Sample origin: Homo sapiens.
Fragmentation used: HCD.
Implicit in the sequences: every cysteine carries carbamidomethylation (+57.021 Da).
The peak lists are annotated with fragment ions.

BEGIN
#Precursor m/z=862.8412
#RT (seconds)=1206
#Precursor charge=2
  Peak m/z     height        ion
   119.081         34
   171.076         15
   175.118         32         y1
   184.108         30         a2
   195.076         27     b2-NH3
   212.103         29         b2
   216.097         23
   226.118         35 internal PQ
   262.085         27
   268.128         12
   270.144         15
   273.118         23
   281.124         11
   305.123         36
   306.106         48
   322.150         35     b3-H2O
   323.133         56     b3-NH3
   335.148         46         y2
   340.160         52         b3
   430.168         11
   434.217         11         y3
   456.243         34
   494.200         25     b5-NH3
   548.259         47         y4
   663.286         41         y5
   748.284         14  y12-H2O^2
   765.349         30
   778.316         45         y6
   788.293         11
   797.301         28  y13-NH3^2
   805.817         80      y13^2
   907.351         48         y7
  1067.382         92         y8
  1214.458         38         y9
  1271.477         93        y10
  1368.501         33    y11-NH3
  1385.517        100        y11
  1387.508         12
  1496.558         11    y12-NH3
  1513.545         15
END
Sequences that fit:
1) NPQNGFCEDDNVCR, very high
Theoretical neutral mass: 1723.6679 Da; Error: -0.0 ppm; Protein's organism: Homo sapiens